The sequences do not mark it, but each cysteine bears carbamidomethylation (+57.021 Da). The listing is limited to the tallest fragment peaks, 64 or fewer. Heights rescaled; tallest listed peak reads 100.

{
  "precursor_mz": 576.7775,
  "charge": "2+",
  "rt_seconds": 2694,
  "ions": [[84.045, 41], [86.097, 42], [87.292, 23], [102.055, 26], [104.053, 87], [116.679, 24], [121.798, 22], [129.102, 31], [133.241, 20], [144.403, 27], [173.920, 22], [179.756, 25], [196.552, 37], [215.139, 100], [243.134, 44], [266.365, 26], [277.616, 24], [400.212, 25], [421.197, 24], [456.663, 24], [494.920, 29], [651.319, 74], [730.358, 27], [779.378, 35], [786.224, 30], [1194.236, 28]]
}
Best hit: ELMQTNNFR
How sure: 0.90
Calculated mass: 1151.5393 Da; Mass error: +1.0 ppm; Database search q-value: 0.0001; Source protein: Glycerol-3-phosphate dehydrogenase [NAD(+)] (GPD1, A0A671W6R1); Measured neutral mass: 1151.540 Da; Order not fixed by the main ion series: E1-L2, T5-R9
Peaks accounted for: 651.32 y5 | 779.38 y6 +Q | 243.13 b2 +EL | 102.06 a1 | 215.14 a2 | 84.05 immonium E-H2O | 86.10 immonium L/I | 104.05 immonium M

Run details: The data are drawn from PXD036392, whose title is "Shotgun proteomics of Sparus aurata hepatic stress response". Organism of origin: Sparus aurata. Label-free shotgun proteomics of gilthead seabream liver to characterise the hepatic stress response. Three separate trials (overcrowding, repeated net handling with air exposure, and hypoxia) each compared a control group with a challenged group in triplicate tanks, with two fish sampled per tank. Sample details: material: liver; trial: overcrowding; time: 54 days. Digested with trypsin. Acquisition was done on Q Exactive.